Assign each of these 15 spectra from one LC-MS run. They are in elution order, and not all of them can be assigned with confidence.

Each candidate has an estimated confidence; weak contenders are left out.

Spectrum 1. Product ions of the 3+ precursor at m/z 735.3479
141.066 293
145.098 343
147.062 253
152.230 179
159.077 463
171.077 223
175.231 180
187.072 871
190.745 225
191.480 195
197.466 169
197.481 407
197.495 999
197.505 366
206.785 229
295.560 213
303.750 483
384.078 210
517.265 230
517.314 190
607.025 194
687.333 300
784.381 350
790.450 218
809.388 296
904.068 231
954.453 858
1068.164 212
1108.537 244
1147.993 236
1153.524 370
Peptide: GETGPAGRP(+15.99)GEAGPP(+15.99)GPP(+15.99)GP(+15.99)AGEK - less likely, 35%
Observed mass: 2203.022 Da
Ions assigned: y5 = 517.265, y7 = 687.333, y8 = 784.381, y10 = 954.453, y12 = 1108.537, b2 = 187.072, b13 = 1153.524, y17-NH3²⁺ = 809.388, a2 = 159.077

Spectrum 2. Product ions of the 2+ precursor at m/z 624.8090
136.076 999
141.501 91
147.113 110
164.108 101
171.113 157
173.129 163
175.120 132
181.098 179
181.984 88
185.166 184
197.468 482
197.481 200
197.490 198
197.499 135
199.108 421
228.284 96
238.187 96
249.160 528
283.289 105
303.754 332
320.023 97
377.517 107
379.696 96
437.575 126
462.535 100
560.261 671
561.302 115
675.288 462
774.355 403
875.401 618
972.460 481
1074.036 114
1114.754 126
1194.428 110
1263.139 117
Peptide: IYPTVN(+0.98)C(+57.02)QPR - almost certain, 98%
Mods: deamidation on N6 and carbamidomethylation on C7
Chemical formula: C54H85N15O17S
Theoretical neutral mass: 1247.5969 Da
Backbone bonds with an ion: 6 of 9
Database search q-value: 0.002
Taxon: Equus caballus
Observed mass: 1247.603 Da
Residues the ladder does not order: I1-Y2, C7-P9
Ions assigned: y1 = 175.120, y4 = 560.261, y5 = 675.288, y6 = 774.355, y7 = 875.401, y8 = 972.460, a2 = 249.160, int PT-CO = 171.113, int PT-H2O = 181.098, int PT = 199.108, immonium Y = 136.076

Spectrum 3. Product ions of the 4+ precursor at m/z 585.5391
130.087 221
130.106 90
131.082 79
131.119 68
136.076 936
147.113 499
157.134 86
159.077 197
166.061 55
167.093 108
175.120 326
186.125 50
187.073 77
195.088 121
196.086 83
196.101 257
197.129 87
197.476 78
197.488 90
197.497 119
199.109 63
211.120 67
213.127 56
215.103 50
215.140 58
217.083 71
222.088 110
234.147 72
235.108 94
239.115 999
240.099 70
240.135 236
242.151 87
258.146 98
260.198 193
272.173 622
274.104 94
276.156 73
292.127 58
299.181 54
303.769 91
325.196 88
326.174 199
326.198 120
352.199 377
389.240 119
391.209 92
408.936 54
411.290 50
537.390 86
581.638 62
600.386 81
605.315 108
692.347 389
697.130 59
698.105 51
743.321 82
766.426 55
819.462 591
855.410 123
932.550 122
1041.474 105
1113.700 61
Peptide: EKQLKDNEN(+0.98)VVGEYSSELEK - about even, 45%; EKQLKDN(+0.98)ENVVGEYSSELEK - less likely, 35%; EKQ(+0.98)LKDNENVVGEYSSELEK - less likely, 10%
Taxon: Equus caballus
Observed mass: 2338.127 Da
Ions assigned, assuming the first: y1 = 147.113, y2 = 276.156, y3 = 389.240, y5 = 605.315, y6 = 692.347, y7 = 855.410, y9 = 1041.474, b2 = 258.146, y1-NH3 = 130.087, b2-H2O = 240.135, immonium Y = 136.076

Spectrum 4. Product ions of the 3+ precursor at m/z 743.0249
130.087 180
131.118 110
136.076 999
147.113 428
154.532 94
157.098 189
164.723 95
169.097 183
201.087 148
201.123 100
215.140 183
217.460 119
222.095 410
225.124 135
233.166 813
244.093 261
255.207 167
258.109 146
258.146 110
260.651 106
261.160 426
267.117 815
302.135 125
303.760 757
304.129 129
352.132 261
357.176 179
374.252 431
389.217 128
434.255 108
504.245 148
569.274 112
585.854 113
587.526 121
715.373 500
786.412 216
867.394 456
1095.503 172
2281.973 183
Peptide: MYGAELASVDFQQAPEDARK with an M+1 precursor - highly likely, 90%
Mods: none
Chemical formula: C96H148N26O33S
Theoretical neutral mass: 2225.0423 Da
Backbone bonds with an ion: 5 of 19
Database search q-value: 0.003
Observed mass: 2226.053 Da (M+1 peak)
Residues the ladder does not order: M1-G3, A4-Q13, P15-D17, A18-R19
Ions assigned: y1 = 147.113, y3 = 374.252, y6 = 715.373, y7 = 786.412, b3 = 352.132, y1-NH3 = 130.087, a2 = 267.117, int GAE = 258.109, int ASV = 258.146, int SVD = 302.135, immonium Y = 136.076

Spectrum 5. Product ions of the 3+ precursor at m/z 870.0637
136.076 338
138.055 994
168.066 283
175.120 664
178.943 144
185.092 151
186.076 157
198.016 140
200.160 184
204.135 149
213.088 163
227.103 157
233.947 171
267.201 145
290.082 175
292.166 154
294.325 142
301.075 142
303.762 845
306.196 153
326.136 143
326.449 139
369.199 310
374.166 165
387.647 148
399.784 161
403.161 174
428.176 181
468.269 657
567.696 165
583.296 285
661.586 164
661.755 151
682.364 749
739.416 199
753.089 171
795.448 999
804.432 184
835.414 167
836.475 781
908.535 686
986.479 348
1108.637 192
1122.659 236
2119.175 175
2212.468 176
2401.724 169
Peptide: GSQTC(+57.02)EAGEM(+15.99)C(+57.02)QETLLLVDVGHR with an M+2 precursor - highly likely, 90%
Mods: carbamidomethylation on C5, oxidation on M10 and carbamidomethylation on C11
Chemical formula: C104H172N32O40S3
Theoretical neutral mass: 2605.1571 Da
Backbone bonds with an ion: 9 of 22
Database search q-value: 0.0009
Observed mass: 2607.169 Da (M+2 peak)
Residues the ladder does not order: G1-T4, C5-E13, T14-L15, G21-H22
Ions assigned: y1 = 175.120, y3 = 369.199, y4 = 468.269, y5 = 583.296, y6 = 682.364, y7 = 795.448, y8 = 908.535, y10 = 1122.659, b4 = 374.166, y14-NH3²⁺ = 835.414

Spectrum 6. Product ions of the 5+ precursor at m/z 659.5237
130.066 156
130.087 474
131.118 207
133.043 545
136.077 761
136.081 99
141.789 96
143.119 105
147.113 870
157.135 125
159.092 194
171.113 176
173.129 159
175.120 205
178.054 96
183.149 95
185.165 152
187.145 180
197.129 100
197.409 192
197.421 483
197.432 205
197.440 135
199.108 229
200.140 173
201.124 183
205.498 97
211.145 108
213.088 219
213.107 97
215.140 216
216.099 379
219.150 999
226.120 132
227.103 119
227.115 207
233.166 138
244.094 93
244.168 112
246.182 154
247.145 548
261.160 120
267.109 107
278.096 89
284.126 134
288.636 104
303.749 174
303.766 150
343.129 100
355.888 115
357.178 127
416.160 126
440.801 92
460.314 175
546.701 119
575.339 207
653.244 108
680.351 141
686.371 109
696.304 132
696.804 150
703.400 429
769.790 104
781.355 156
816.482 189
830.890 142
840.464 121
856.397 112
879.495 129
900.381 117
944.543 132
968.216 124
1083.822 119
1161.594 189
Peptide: KAPDAGGC(+57.02)VHADPDLGVLC(+57.02)PTGC(+57.02)QLQDTLVK with an M+1 precursor - highly likely, 90%
Mods: carbamidomethylation on C8, carbamidomethylation on C19 and carbamidomethylation on C23
Chemical formula: C138H226N40O47S3
Theoretical neutral mass: 3291.5686 Da
Backbone bonds with an ion: 14 of 30
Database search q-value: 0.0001
Taxon: Equus caballus
Observed mass: 3292.582 Da (M+1 peak)
Residues the ladder does not order: K1-A2, P3-V9, H10-D14, L15-G16, L18-C19, P20-T21, G22-C23, T28-L29
Ions assigned: y1 = 147.113, y2 = 246.182, y4 = 460.314, y5 = 575.339, y6 = 703.400, y7 = 816.482, y8 = 944.543, y10 = 1161.594, y12²⁺ = 680.351, b2 = 200.140, b9 = 856.397, b14²⁺ = 696.304, b16²⁺ = 781.355, b17²⁺ = 830.890, y1-NH3 = 130.087, y6-NH3 = 686.371, int DAG = 244.094, int APD = 284.126, int LQD = 357.178, int C(+57.02)PTG = 416.160, immonium C(cam) = 133.043, b14²⁺ 13C = 696.804

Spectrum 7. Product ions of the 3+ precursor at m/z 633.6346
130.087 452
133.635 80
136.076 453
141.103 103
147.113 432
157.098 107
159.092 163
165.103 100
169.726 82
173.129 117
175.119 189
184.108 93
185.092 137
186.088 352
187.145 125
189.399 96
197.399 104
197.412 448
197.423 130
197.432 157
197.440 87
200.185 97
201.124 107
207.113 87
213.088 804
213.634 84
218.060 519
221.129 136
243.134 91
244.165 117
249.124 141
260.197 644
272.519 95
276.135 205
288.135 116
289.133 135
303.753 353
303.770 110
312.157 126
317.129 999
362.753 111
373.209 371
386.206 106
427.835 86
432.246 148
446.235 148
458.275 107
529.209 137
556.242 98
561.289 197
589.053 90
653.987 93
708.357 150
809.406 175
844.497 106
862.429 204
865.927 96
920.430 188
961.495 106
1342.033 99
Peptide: C(+57.02)GVPDVGQFQTFEGDLK with an M+2 precursor - almost certain, 98%
Mods: carbamidomethylation on C1
Chemical formula: C83H125N21O28S
Theoretical neutral mass: 1895.8724 Da
Backbone bonds with an ion: 9 of 16
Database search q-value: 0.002
Taxon: Equus caballus
Observed mass: 1897.882 Da (M+2 peak)
Residues the ladder does not order: C1-G2, P4-D5, V6-Q10, G14-D15
Ions assigned: y1 = 147.113, y2 = 260.197, y4 = 432.246, y5 = 561.289, y6 = 708.357, y7 = 809.406, b2 = 218.060, b3 = 317.129, b5 = 529.209, y1-NH3 = 130.087, y8-NH3 = 920.430, a3 = 289.133, int VPD = 312.157

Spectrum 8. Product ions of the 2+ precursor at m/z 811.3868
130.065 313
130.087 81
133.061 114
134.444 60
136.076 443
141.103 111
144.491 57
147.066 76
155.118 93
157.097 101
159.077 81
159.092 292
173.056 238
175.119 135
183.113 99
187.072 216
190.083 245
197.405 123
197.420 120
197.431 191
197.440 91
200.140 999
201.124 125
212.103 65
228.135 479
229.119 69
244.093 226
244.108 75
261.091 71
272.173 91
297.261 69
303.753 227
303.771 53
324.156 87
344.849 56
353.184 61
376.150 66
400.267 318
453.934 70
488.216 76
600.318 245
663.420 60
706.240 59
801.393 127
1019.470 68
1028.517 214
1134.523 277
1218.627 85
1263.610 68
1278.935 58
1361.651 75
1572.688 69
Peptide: NIMEVLRGDFADAGN - almost certain, 99%
Mods: none
Chemical formula: C68H108N20O24S
Theoretical neutral mass: 1620.7566 Da
Backbone bonds with an ion: 8 of 14
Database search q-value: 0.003
Taxon: Equus caballus
Observed mass: 1620.759 Da
Termini: one end was not made by the enzyme
Residues the ladder does not order: N1-I2, V5-D9, F10-A11
Ions assigned: y1 = 133.061, y2 = 190.083, y4 = 376.150, y12 = 1263.610, b2 = 228.135, b4 = 488.216, b9 = 1028.517, b12 = 1361.651, y2-NH3 = 173.056, y3-NH3 = 244.093, a2 = 200.140

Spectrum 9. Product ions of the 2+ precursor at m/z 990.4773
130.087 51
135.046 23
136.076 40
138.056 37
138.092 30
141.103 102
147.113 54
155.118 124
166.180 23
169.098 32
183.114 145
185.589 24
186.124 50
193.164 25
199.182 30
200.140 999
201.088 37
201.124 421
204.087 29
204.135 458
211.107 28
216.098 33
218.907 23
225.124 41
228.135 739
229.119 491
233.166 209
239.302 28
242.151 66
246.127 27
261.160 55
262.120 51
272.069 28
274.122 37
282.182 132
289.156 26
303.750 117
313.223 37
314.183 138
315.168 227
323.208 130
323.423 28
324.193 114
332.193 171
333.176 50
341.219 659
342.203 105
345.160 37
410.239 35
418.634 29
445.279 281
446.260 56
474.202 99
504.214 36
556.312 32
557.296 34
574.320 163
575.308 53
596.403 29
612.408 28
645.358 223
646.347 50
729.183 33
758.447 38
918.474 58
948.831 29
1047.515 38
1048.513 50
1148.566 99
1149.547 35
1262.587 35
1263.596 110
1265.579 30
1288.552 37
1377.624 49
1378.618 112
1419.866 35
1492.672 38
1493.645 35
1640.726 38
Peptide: NLLFNDN(+0.98)TEC(+57.02)LAELQGK - highly likely, 95%
Mods: deamidation on N7 and carbamidomethylation on C10
Chemical formula: C84H134N22O31S
Theoretical neutral mass: 1978.9306 Da
Backbone bonds with an ion: 15 of 16
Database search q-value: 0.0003
Taxon: Equus caballus
Observed mass: 1978.940 Da
Residues the ladder does not order: N1-L2
Ions assigned: y1 = 147.113, y2 = 204.135, y3 = 332.193, y4 = 445.279, y5 = 574.320, y6 = 645.358, y7 = 758.447, y8 = 918.474, y9 = 1047.515, y10 = 1148.566, y11 = 1263.596, y12 = 1378.618, y13 = 1492.672, b2 = 228.135, b3 = 341.219, y1-NH3 = 130.087, y2-H2O = 186.124, y3-H2O = 314.183, y3-NH3 = 315.168, y5-H2O = 556.312, y5-NH3 = 557.296, b2-NH3 = 211.107, b3-H2O = 323.208, b3-NH3 = 324.193, a2 = 200.140, a3 = 313.223, int AE = 201.088, int LF-CO = 233.166, int LQ = 242.151, int C(+57.02)L-CO = 246.127, int LF = 261.160, int FN = 262.120, int C(+57.02)L = 274.122, int C(+57.02)LA = 345.160, int EC(+57.02)LA = 474.202, int TEC(+57.02)L = 504.214, y9 13C = 1048.513

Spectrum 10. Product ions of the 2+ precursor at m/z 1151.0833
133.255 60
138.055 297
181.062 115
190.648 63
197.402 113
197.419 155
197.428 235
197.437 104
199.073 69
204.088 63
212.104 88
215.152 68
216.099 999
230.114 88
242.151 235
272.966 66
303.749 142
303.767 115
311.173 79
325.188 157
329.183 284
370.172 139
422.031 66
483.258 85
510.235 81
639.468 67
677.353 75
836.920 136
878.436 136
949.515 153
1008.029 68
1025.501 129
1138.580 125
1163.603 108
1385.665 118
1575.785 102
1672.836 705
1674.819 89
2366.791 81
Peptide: SQLQTAPPEWTALTEIQ(+0.98)QMK - about even, 45%; SQLQTAPPEWTALTEIQQ(+0.98)MK - about even, 40%
The fragments leave the site open.
Observed mass: 2300.152 Da
Ions assigned, assuming the first: y7 = 878.436, y10 = 1163.603, y13 = 1575.785, y14 = 1672.836, y14²⁺ = 836.920, b2 = 216.099, b3 = 329.183, b2-NH3 = 199.073, b3-H2O = 311.173, int QT-H2O = 212.104, int QT = 230.114, int QL = 242.151, int PPEW = 510.235

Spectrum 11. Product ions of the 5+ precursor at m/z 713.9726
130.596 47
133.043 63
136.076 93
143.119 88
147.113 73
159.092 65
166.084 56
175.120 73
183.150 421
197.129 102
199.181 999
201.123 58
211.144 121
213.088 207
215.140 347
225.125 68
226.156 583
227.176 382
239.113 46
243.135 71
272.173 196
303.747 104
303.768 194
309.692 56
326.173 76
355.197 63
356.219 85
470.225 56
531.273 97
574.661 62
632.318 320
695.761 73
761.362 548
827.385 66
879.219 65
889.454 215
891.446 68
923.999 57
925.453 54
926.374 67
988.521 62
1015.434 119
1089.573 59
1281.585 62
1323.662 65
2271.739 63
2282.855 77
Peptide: LLELDPLPKEDEDPDTPKPVSFTVKETVC(+57.02)PR with an M+1 precursor - highly likely, 90%
Mods: carbamidomethylation on C29
Chemical formula: C158H254N38O53S
Theoretical neutral mass: 3563.8069 Da
Backbone bonds with an ion: 11 of 30
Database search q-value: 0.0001
Observed mass: 3564.827 Da (M+1 peak)
Residues the ladder does not order: L4-V20, S21-F22, V28-C29
Ions assigned: y1 = 175.120, y2 = 272.173, y4 = 531.273, y5 = 632.318, y6 = 761.362, y7 = 889.454, y8 = 988.521, y9 = 1089.573, y11 = 1323.662, b2 = 227.176, b3 = 356.219, a2 = 199.181, int PL-CO = 183.150, int PV = 197.129, int TV = 201.123, int PL = 211.144, int DP = 213.088, int LE-CO = 215.140, int LE-H2O = 225.125, int PK = 226.156, int LE = 243.135, int LDP = 326.173, int PKE = 355.197, int PKED = 470.225, immonium C(cam) = 133.043

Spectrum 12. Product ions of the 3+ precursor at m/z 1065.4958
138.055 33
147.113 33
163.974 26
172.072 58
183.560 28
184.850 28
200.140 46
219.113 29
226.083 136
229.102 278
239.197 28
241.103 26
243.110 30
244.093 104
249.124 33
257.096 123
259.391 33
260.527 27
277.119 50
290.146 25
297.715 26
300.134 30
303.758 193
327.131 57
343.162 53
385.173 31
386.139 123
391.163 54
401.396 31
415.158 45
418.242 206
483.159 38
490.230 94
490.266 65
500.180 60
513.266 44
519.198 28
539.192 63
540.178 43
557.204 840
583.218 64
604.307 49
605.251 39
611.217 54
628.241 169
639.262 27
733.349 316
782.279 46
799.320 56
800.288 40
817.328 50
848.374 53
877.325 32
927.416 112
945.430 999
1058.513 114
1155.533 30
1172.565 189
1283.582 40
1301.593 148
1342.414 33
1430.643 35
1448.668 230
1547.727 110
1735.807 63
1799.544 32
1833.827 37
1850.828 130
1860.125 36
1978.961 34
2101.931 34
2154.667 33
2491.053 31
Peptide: C(+39.99)LENGAGDVAFVKDSTVFENLPDEADRDK - more likely than not, 75%
Observed mass: 3193.466 Da
Ions assigned: y1 = 147.113, y3 = 418.242, y5 = 604.307, y6 = 733.349, y7 = 848.374, y8 = 945.430, y9 = 1058.513, y10 = 1172.565, y11 = 1301.593, y12 = 1448.668, y13 = 1547.727, y15 = 1735.807, y16 = 1850.828, b2 = 257.096, b3 = 386.139, b4 = 500.180, b5 = 557.204, b6 = 628.241, b8 = 800.288, y8-H2O = 927.416, y10-NH3 = 1155.533, y11-H2O = 1283.582, y16-NH3 = 1833.827, b4-NH3 = 483.159, b5-H2O = 539.192, b5-NH3 = 540.178, b6-NH3 = 611.217, b8-H2O = 782.279, a2 = 229.102, int NG = 172.072, int AF = 219.113, int EN-H2O = 226.083, int NGA = 243.110, int EN = 244.093, int FE-CO = 249.124, int FE = 277.119, int AGDV = 343.162, int FEN = 391.163, int VFEN = 490.230, int FVKD = 490.266

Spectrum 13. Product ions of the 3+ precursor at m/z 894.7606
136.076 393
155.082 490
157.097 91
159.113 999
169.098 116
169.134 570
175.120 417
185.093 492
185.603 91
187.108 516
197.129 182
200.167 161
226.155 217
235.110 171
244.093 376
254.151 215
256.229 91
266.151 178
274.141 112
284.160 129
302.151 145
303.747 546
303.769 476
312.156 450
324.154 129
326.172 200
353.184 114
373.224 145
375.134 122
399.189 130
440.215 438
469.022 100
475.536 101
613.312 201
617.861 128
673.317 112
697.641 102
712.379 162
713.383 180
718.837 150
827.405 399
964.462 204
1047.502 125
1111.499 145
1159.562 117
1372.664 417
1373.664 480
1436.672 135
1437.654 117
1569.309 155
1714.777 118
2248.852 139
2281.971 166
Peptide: SVSPVDQMFPGVPLDM(+15.99)HDVFQYR with an M+2 precursor - highly likely, 85%
Mods: oxidation on M16
Chemical formula: C120H178N30O36S2
Theoretical neutral mass: 2679.2461 Da
Backbone bonds with an ion: 9 of 22
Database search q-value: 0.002
Observed mass: 2681.260 Da (M+2 peak)
Residues the ladder does not order: S1-V2, P4-V12, P13-D15, F20-Y22
Ions assigned: y1 = 175.120, y4 = 613.312, y5 = 712.379, y6 = 827.405, y7 = 964.462, y8 = 1111.499, y11 = 1436.672, y11²⁺ = 718.837, b2 = 187.108, b3 = 274.141, y8-CH4SO = 1047.502, y11-CH4SO = 1372.664, b2-H2O = 169.098, b4-H2O = 353.184, a2 = 159.113, int PGV = 254.151, int VSP-H2O = 266.151, int VSP = 284.160, int FPG = 302.151, int PVD = 312.156, int PLD = 326.172, int DQM = 375.134, int SPVD = 399.189, int PVDQ = 440.215, immonium Y = 136.076, y5 13C = 713.383, y11-CH4SO 13C = 1373.664

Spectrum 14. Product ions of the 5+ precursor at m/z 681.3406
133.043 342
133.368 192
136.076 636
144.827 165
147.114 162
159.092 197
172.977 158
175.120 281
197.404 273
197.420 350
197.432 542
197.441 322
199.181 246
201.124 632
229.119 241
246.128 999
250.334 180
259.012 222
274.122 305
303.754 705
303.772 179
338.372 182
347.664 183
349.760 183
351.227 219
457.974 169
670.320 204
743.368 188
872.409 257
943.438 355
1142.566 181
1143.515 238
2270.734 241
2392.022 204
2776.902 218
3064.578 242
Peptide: DLKQEDFELLC(+57.02)LDGTRKPVAEAESC(+57.02)HLAR with an M+2 precursor - highly likely, 85%
Mods: carbamidomethylation on C11 and carbamidomethylation on C25
Chemical formula: C144H234N42O49S2
Theoretical neutral mass: 3399.6551 Da
Backbone bonds with an ion: 7 of 28
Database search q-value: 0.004
Taxon: Equus caballus
Observed mass: 3401.667 Da (M+2 peak)
Residues the ladder does not order: D1-L2, K3-K17, P18-V19, A20-E21, S24-A28
Ions assigned: y1 = 175.120, y6 = 743.368, y7 = 872.409, y8 = 943.438, y10 = 1143.515, y12²⁺ = 670.320, b2 = 229.119, a2 = 201.124, immonium C(cam) = 133.043

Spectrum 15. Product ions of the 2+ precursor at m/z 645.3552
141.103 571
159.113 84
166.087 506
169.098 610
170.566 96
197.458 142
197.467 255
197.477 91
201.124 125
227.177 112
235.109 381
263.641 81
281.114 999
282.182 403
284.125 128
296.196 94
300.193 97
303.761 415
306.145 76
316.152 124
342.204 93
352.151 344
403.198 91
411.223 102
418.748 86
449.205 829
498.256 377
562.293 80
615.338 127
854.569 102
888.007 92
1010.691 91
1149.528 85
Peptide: VSLLSDLLPADF - almost certain, 99%
Mods: none
Chemical formula: C60H96N12O19
Theoretical neutral mass: 1288.6915 Da
Backbone bonds with an ion: 7 of 11
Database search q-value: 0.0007
Observed mass: 1288.696 Da
Termini: one end was not made by the enzyme
Residues the ladder does not order: V1-L3, L4-D6
Ions assigned: y1 = 166.087, y2 = 281.114, y3 = 352.151, y4 = 449.205, y5 = 562.293, b3 = 300.193, b6 = 615.338, b2-H2O = 169.098, b3-H2O = 282.182, a2 = 159.113, int SL = 201.124, int LL = 227.177, int PAD = 284.125, int LSD = 316.152, int DLL = 342.204

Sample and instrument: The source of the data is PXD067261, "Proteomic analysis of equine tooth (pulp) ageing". Organism of origin: Equus caballus. Recorded for this sample: material: dental pulp of cheek tooth; extract: guanidine hydrochloride extract. The digesting enzyme was trypsin. The instrument was Q Exactive HF.